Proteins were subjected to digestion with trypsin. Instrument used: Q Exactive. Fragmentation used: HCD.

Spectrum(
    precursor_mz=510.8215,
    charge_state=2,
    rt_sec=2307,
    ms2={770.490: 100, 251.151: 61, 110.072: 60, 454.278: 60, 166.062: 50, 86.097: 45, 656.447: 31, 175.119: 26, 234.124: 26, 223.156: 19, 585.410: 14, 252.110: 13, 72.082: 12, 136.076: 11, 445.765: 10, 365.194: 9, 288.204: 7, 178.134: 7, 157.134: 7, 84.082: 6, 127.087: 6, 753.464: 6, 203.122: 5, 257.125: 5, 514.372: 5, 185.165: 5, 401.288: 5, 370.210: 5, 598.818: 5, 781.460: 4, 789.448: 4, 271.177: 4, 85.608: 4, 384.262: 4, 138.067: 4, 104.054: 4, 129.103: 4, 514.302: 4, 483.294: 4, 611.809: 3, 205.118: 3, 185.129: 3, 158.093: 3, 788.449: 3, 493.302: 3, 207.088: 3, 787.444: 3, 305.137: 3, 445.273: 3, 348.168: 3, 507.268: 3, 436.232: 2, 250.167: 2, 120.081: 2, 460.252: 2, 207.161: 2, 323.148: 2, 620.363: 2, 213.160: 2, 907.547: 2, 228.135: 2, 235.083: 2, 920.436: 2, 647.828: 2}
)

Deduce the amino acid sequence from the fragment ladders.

With a charge of 2+, the precursor at m/z 510.8215 amounts to 1019.628 Da as a neutral molecule.

The y ladder begins at 19.018 (water plus a proton) and is read from the C-terminus:
y1 175.119: +156.101 = R
y2 288.204: +113.085 = L/I
y3 401.288: +113.084 = L/I
y4 514.372: +113.084 = L/I
y5 585.410: +71.038 = A
y6 656.447: +71.037 = A
y7 770.490: +114.043 = N
y8 907.547: +137.057 = H
MH+ minus the last y ion: 113.09 = L/I

b ions in order from the N-terminus, measured from a proton (1.007):
b2 251.151: +250.144 = a gap (could be H + L/I, in either order)
b3 365.194: +114.043 = N
b4 436.232: +71.038 = A
b5 507.268: +71.036 = A

The sequence assigned to this spectrum is IHNAAILIR, and its computed mass is 1019.624 Da. Note that the steps do not separate L from I.

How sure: firm
Peak assignments:
ion	m/z
Imm-L/I	86.097
Imm-H	110.072
internal AI-CO	157.134
y1-NH3	158.093
y1	175.119
internal AI	185.129
a2	223.156
b2	251.151
internal HN	252.110
internal NAA	257.125
y2-NH3	271.177
y2	288.204
internal HNA	323.148
b3-NH3	348.168
b3	365.194
internal NAAI	370.210
y3-NH3	384.262
y3	401.288
b4	436.232
y8-NH3++	445.765
y8++	454.278
b5	507.268
y4	514.372
y5	585.410
y6	656.447
y7-NH3	753.464
y7	770.490
y8	907.547